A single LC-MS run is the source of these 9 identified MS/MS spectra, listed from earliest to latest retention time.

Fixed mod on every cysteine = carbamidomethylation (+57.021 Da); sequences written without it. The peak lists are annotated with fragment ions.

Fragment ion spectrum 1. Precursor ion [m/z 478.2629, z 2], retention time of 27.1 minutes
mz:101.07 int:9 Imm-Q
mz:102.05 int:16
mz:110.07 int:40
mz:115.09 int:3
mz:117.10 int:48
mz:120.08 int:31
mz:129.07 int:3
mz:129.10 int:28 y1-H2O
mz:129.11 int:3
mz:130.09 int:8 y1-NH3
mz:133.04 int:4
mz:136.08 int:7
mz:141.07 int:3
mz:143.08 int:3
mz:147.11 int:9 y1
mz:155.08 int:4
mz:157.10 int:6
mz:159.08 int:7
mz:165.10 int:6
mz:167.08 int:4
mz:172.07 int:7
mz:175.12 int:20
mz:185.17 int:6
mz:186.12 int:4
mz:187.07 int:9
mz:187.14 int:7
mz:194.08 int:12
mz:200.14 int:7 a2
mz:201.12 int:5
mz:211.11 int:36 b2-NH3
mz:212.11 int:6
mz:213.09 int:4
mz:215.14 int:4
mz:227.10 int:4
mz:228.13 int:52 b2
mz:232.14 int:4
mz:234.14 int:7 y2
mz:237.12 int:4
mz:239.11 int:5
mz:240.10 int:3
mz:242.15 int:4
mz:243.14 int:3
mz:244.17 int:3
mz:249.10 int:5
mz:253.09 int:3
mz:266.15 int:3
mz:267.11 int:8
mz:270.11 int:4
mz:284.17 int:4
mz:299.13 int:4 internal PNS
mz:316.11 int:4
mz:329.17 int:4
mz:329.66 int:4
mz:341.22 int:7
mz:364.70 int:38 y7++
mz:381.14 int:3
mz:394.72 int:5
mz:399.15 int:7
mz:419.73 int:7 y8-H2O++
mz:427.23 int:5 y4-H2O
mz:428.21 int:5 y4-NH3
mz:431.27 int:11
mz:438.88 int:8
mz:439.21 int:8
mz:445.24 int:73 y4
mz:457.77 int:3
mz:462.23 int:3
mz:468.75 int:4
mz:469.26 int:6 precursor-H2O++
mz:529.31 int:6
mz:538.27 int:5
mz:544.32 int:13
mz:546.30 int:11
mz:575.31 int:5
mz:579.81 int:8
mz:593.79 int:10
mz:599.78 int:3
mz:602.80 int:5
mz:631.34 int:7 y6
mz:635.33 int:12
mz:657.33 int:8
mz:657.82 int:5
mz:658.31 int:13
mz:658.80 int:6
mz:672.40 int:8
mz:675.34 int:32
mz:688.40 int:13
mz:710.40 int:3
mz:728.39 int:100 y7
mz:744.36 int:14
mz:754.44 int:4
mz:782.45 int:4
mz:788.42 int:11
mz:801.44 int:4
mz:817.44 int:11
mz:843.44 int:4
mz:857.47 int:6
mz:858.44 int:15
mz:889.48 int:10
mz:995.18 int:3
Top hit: VQPSVPNSK (0.99)
Likely interfering peptide: VQEGETIEDGAKR (3+, m/z 477.91): 175.12 [y1], 431.27 [y4], 546.30 [y5], 675.34 [y6], 788.42 [y7], 889.48 [y8]

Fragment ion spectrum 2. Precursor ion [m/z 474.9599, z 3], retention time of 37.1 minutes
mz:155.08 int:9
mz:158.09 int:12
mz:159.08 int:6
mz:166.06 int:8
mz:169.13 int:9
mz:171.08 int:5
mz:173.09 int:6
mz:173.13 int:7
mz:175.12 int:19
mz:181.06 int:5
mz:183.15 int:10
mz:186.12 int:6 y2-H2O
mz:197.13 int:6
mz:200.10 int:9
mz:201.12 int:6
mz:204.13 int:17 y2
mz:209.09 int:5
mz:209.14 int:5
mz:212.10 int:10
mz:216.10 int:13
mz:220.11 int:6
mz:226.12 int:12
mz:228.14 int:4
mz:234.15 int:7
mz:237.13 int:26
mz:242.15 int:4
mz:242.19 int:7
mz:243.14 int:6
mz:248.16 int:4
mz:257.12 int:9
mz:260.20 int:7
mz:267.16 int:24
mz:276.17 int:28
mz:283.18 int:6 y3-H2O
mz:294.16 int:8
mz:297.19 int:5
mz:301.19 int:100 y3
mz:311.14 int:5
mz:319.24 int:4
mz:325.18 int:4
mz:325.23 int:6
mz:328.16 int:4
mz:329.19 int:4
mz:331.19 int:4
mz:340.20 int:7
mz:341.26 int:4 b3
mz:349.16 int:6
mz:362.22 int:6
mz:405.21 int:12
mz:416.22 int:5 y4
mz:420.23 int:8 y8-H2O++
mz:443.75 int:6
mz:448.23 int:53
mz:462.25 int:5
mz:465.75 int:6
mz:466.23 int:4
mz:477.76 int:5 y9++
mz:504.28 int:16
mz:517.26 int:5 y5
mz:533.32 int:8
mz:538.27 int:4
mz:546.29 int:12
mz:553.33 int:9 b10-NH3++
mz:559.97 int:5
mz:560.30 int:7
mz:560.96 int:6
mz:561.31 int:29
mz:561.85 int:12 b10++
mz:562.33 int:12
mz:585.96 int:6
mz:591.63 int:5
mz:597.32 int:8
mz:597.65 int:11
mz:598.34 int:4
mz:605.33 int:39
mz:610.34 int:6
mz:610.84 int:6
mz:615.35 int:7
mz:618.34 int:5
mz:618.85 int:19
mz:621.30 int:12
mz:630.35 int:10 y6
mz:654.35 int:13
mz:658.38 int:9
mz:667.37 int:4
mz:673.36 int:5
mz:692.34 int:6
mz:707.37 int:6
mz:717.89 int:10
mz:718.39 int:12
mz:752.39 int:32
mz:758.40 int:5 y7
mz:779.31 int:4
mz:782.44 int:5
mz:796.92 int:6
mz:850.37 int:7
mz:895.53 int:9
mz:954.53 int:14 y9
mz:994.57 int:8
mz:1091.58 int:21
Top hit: KVLKPVQLTDPGK (0.99)

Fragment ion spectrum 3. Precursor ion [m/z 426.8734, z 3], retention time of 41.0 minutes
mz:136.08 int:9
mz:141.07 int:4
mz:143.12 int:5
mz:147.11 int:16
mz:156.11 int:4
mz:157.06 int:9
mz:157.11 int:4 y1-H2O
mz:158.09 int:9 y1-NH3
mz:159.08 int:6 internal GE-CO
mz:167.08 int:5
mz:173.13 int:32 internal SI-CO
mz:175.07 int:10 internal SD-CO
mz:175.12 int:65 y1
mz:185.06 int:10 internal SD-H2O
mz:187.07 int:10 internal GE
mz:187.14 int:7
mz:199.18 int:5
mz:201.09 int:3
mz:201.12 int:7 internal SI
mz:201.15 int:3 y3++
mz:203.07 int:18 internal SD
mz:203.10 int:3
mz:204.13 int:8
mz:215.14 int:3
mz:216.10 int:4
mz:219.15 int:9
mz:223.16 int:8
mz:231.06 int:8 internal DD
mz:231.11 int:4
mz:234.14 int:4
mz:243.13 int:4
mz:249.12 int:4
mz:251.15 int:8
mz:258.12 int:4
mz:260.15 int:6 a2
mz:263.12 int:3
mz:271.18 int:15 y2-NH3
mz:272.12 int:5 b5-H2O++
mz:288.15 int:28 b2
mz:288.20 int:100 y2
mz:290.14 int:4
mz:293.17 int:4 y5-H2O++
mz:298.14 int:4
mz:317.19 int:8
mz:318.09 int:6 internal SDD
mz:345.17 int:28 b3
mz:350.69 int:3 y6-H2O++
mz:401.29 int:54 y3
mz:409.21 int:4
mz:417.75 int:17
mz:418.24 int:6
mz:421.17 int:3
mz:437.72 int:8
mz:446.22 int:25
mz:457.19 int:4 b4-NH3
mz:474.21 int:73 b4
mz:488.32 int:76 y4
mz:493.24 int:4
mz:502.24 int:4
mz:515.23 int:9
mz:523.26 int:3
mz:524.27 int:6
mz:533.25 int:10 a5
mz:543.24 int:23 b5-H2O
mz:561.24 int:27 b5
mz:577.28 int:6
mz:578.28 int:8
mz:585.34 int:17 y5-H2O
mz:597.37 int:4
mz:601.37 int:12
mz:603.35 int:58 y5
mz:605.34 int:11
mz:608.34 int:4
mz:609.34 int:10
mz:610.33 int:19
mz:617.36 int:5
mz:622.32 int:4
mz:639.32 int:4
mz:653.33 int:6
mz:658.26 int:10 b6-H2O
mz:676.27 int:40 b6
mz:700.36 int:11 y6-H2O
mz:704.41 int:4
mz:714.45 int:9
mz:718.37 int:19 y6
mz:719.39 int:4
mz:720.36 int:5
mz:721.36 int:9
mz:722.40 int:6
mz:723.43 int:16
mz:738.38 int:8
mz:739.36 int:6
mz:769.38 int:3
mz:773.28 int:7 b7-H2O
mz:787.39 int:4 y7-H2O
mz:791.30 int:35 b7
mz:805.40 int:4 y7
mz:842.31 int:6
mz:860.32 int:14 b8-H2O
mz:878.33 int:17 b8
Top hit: RMGESDDSILR (0.99)

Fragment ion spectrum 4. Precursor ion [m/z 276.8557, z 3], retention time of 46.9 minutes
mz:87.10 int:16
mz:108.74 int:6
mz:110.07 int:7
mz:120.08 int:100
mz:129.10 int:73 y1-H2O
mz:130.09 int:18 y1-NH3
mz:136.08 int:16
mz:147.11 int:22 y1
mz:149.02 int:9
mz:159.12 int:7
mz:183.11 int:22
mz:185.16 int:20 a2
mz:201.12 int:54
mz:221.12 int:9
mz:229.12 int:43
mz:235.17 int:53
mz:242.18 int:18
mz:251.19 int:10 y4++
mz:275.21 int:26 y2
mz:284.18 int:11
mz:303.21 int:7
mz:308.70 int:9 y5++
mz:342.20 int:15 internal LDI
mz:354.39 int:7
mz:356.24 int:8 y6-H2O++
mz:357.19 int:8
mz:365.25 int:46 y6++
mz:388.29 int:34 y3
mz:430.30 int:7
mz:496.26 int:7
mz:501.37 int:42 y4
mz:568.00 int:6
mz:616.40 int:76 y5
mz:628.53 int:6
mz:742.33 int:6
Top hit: VLDILKK (0.99)

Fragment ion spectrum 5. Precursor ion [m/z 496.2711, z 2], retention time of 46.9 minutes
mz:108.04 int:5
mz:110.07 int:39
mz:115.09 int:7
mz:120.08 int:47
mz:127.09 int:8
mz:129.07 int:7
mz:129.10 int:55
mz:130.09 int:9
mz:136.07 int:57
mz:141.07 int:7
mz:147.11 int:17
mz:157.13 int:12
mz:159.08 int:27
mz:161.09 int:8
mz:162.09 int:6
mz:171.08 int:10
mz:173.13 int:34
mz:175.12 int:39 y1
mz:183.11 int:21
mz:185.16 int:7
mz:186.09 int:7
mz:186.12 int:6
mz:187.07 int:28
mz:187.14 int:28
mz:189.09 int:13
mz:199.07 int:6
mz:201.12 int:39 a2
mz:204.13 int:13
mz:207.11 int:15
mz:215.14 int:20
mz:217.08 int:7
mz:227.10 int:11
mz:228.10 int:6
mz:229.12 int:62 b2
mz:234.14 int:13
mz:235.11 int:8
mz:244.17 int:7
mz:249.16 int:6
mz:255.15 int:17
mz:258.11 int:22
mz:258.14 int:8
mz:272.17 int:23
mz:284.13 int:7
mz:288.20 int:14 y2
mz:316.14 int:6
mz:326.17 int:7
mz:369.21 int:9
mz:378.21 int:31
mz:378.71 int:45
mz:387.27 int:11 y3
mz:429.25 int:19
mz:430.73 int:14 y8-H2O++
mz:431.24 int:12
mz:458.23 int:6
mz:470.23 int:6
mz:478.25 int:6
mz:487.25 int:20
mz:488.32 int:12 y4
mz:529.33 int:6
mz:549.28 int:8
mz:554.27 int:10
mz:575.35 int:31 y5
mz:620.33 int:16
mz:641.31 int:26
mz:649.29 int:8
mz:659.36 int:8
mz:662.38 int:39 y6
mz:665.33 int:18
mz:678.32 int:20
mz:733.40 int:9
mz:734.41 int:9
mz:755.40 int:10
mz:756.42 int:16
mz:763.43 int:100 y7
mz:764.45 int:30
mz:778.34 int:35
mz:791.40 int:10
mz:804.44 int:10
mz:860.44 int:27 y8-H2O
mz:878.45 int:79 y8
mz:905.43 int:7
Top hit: IDTSSTVLR (0.99)

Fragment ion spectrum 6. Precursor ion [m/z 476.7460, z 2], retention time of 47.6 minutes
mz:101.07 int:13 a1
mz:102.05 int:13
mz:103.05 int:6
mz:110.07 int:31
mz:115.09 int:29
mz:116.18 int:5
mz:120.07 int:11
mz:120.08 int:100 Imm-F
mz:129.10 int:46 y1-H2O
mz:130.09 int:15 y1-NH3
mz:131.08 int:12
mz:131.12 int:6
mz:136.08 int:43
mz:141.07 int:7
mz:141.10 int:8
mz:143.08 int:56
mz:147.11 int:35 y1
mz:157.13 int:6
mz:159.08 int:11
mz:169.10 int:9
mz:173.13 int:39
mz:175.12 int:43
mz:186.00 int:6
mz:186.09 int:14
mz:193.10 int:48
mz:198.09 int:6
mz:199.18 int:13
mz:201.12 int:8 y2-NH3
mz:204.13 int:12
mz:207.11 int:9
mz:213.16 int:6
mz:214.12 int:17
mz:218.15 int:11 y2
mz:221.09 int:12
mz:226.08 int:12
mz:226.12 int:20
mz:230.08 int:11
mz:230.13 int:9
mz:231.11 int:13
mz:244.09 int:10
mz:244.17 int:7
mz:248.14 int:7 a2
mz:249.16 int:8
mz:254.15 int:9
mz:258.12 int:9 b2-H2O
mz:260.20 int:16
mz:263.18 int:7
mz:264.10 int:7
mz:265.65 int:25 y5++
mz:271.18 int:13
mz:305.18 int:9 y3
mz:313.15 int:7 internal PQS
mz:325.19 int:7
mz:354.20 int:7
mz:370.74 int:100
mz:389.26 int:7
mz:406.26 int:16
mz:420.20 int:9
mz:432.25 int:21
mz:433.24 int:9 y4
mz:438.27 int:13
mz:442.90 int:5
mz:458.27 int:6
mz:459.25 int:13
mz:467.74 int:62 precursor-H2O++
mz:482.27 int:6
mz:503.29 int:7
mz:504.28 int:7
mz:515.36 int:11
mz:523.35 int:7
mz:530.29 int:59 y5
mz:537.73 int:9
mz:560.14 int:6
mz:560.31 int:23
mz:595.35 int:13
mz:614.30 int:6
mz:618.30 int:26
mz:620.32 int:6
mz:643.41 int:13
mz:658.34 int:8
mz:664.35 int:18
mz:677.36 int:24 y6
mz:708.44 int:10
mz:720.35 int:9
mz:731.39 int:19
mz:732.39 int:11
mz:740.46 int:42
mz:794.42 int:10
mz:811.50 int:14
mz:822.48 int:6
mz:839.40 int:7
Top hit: QFFPQSAK (0.99)
Likely interfering peptide: AAAPQVLVGK (2+, m/z 477.29): 143.08 [b2], 204.13 [y2], 214.12 [b3], 515.36 [y5], 643.41 [y6], 811.50 [y8]

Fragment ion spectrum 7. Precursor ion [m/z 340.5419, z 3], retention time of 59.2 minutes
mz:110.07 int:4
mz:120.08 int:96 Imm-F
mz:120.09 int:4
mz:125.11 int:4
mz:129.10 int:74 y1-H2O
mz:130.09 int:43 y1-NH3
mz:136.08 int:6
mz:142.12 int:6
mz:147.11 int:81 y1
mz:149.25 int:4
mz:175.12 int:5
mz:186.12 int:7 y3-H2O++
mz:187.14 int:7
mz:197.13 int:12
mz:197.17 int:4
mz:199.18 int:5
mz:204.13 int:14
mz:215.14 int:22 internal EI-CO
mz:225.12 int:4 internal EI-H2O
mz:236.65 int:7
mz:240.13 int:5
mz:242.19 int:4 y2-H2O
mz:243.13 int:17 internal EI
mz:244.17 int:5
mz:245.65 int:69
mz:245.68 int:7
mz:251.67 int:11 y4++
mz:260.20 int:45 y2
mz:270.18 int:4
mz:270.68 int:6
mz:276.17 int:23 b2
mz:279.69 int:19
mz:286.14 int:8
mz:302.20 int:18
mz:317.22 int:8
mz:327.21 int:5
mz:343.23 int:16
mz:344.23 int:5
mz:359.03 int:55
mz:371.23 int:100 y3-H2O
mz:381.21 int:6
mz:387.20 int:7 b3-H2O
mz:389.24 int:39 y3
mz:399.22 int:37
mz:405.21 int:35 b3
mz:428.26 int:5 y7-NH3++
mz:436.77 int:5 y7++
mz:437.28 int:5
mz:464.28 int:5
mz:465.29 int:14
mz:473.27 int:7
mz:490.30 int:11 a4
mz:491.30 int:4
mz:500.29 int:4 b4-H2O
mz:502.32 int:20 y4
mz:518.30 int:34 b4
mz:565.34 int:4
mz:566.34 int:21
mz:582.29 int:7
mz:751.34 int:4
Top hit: FKEIIELK (0.99)

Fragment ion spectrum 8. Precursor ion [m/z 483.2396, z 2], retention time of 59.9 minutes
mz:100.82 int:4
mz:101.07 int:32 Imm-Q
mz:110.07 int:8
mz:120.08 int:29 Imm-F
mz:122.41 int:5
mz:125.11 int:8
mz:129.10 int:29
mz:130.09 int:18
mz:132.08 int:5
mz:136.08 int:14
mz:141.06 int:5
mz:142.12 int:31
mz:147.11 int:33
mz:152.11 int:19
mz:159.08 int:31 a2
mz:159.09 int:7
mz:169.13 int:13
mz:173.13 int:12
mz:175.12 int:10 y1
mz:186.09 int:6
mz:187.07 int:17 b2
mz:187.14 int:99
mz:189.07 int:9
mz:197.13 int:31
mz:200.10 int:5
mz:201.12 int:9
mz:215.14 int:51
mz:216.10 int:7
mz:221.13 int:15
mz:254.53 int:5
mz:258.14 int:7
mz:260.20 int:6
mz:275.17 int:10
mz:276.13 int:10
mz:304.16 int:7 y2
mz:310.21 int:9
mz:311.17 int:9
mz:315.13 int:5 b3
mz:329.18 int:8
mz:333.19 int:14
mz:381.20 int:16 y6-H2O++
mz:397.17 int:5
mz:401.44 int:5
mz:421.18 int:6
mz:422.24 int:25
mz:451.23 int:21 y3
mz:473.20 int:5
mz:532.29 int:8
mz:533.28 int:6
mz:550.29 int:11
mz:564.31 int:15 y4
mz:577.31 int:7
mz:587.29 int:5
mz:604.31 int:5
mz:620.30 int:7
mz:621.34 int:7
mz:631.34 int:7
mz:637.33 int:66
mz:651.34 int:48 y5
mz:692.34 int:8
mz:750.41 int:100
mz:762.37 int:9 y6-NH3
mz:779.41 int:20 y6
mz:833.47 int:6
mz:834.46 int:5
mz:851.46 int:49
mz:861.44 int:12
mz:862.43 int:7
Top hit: DAQSIFER (0.90)
Likely interfering peptide: LTLSQFQK (2+, m/z 482.78): 147.11 [y1], 215.14 [b2], 275.17 [y2], 422.24 [y3], 637.33 [y5], 750.41 [y6], 851.46 [y7]

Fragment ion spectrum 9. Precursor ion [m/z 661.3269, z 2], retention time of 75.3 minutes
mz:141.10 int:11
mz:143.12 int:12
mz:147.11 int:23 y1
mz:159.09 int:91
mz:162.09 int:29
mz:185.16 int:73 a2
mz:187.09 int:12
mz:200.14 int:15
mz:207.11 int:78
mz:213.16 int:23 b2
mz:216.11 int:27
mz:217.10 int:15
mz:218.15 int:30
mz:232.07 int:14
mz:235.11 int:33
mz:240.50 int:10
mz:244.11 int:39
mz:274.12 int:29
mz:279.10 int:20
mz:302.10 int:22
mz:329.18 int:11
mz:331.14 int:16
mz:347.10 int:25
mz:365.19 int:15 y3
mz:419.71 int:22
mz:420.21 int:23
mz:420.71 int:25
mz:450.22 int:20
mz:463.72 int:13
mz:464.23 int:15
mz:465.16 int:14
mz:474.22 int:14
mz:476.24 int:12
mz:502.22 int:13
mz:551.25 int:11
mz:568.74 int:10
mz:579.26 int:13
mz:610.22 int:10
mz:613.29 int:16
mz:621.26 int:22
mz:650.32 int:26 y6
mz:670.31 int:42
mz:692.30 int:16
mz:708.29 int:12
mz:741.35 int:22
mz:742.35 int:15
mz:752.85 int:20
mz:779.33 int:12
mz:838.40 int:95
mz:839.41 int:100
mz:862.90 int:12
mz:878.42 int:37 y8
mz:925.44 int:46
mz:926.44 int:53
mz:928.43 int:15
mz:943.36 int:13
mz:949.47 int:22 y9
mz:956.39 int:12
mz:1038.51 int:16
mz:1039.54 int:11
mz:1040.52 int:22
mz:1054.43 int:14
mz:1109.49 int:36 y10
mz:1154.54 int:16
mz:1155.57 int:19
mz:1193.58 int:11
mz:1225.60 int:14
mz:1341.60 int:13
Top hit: LVCADIADVSMK (0.99)
Likely interfering peptide: FSGWYDADLSPAGHEEAK (3+, m/z 660.63): 218.15 [y2], 235.11 [b2], 476.24 [y4], 741.35 [y7], 838.40 [y8], 925.44 [y9]

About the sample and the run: Sample source (organism): Cricetulus griseus. Experimental condition: strain: CHO-K1 (monoclonal antibody producing); material: cells; medium: SFM-II; treatment: 37 °C (no shift). The proteins had been digested by trypsin. How were the spectra acquired? On Orbitrap Eclipse, using HCD.